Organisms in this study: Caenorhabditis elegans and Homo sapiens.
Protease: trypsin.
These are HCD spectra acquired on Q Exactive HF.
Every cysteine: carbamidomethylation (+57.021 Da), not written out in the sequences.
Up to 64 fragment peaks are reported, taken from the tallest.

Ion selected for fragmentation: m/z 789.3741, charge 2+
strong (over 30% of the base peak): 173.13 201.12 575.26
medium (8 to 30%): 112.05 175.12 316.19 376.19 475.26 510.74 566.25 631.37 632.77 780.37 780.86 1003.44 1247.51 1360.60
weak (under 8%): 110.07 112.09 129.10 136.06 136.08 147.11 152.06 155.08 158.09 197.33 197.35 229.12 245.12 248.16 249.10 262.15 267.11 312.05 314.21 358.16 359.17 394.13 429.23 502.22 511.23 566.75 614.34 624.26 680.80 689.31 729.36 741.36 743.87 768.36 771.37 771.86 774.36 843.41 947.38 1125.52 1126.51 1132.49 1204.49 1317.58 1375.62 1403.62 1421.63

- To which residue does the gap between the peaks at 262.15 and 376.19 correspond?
  The distance between the peaks is 114.04, which fits the residue mass of asparagine (N), 114.04.

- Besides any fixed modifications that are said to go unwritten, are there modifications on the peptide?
  No, there is none to report.

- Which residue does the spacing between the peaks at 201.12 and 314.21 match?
  It works out to 113.09, which fits leucine or isoleucine (L/I) (residue mass 113.08).

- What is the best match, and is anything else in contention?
  1) SILDECNDRVNSR, near certain, 99%

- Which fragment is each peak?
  {"immonium R-17": 112.09, "y1-17": 158.09, "a2": 173.13, "y1": 175.12, "b2": 201.12, "internal-LD": 229.12, "y2-17": 245.12, "y2": 262.15, "b3": 314.21, "internal-LDE": 358.16, "y3-17": 359.17, "y3": 376.19, "b4": 429.23, "y4": 475.26, "y8-17^2": 502.22, "y8^2": 510.74, "y9-18^2": 566.25, "y9-17^2": 566.75, "y9^2": 575.26, "y5-17": 614.34, "y10-17^2": 624.26, "y5": 631.37, "y10^2": 632.77, "y11-17^2": 680.80, "y11^2": 689.31, "prec-18^2": 780.37, "prec-17^2": 780.86, "y7-17": 843.41, "b8": 947.38, "y8-17": 1003.44, "y9-17": 1132.49, "y10-17": 1247.51, "y11-17": 1360.60, "b12": 1403.62}

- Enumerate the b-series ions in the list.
  b2, b3, b4, b8 and b12.